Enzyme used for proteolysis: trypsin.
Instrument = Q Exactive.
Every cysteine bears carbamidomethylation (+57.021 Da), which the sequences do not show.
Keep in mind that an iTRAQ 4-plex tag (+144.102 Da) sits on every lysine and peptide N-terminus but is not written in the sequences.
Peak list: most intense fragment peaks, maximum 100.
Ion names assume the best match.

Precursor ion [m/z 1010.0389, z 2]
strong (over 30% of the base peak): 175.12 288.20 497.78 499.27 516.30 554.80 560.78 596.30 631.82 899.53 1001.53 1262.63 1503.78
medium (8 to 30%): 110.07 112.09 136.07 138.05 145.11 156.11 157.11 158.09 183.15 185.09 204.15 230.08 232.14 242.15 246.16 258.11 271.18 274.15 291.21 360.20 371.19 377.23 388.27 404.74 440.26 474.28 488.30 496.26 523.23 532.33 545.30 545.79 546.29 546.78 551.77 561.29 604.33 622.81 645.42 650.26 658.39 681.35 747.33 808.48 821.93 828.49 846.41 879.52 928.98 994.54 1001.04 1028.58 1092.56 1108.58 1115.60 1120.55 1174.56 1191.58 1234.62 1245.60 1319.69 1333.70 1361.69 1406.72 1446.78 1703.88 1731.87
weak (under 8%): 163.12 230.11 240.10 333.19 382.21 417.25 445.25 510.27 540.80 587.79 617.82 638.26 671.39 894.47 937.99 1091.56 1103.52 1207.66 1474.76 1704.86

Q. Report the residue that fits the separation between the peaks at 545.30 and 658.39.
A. gap=113.09; residue=leucine or isoleucine (L/I); residue mass=113.08

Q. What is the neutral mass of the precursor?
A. Neutral mass = 2 × (m/z − 1.00728) = 2018.063 Da.

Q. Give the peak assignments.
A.
112.09,imm(R-17)
145.11,cleaved tag
157.11,y1-18
158.09,y1-17
175.12,y1
185.09,internal PS
204.15,a1
230.11,internal QE-28
232.14,b1
240.10,internal QE-18
242.15,internal LQ
258.11,internal QE
271.18,y2-17
288.20,y2
360.20,b2
371.19,internal LQE
417.25,y3
488.30,a3
496.26,b8^2
499.27,b3-17
516.30,b3
545.30,y4
551.77,b9-18^2
560.78,b9^2
587.79,b10-17^2
596.30,b10^2
622.81,b11-18^2
631.82,b11^2
658.39,y5
681.35,b12^2
821.93,y15-17^2
828.49,y7
894.47,y16^2
899.53,y8
1001.04,precursor-18^2
1001.53,precursor-17^2
1028.58,y9
1092.56,a9
1103.52,b9-17
1115.60,y10
1120.55,b9
1174.56,b10-17
1191.58,b10
1245.60,b11-17
1262.63,b11
1319.69,y12
1333.70,a12
1361.69,b12
1406.72,y13
1446.78,a13
1474.76,b13
1503.78,y14
1703.88,a15
1731.87,b15

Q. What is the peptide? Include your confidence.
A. SQRPSGFSEAAVLQEIR, almost certain, 99%